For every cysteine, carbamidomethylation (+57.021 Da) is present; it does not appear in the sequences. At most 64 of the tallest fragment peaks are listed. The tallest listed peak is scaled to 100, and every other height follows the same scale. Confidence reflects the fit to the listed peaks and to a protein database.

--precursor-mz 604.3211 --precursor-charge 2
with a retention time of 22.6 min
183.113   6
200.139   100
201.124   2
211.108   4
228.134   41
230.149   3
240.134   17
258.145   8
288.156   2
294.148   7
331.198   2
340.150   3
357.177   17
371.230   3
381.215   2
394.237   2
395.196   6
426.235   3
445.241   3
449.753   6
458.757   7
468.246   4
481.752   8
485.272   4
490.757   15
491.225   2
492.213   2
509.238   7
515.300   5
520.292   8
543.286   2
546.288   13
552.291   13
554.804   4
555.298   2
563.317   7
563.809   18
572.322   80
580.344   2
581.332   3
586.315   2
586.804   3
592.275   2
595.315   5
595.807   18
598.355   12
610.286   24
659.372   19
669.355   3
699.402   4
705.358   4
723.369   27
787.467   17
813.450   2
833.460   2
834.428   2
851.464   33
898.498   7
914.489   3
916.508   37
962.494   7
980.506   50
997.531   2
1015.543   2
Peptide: NIEKITNTM[Oxidation]K 0.99
Mods: oxidation on M9
Formula: C50H90N14O18S
Theoretical neutral mass: 1206.6278 Da
Backbone bonds with an ion: 7 of 9
Source protein: ATP synthase subunit gamma (CTHT_0057740, G0SCM3)
Protein positions: 42-51
Precursor neutral mass: 1206.628 Da
Assignments: y2 = 294.148, y3 = 395.196, y4 = 509.238, y5 = 610.286, y6 = 723.369, y7 = 851.464, y7++ = 426.235, y8 = 980.506, y8++ = 490.757, b2 = 228.134, b3 = 357.177, b4 = 485.272, b5 = 598.355, b6 = 699.402, b7 = 813.450, b8 = 914.489, y2-CH4SO = 230.149, y3-CH4SO = 331.198, y4-CH4SO = 445.241, y4-H2O = 491.225, y4-NH3 = 492.213, y5-CH4SO = 546.288, y5-H2O = 592.275, y6-CH4SO = 659.372, y6-H2O = 705.358, y7-CH4SO = 787.467, y7-H2O = 833.460, y7-CH4SO++ = 394.237, y8-CH4SO = 916.508, y8-H2O = 962.494, y8-CH4SO++ = 458.757, y8-H2O++ = 481.752, b2-NH3 = 211.108, b3-NH3 = 340.150, b4-NH3 = 468.246, b5-H2O = 580.344, b5-NH3 = 581.332, b9-CH4SO = 997.531, a2 = 200.139, precursor-CH4SO++ = 572.322, precursor-H2O++ = 595.315, precursor-NH3++ = 595.807, internal EK-H2O = 240.134, internal EK = 258.145, internal IEK = 371.230

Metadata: Material from Thermochaetoides thermophila was analysed. Mitochondrial complex I was purified from the thermophilic fungus Chaetomium thermophilum for a cryo-EM structure study. A single proteomic run checks the protein composition of the purified complex. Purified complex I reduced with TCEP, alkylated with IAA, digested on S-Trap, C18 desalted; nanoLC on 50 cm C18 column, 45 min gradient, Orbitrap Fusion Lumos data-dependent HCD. Recorded for this sample: material: purified mitochondrial complex I. Protease: trypsin. MS instrument: Orbitrap Fusion Lumos | fragmentation: HCD.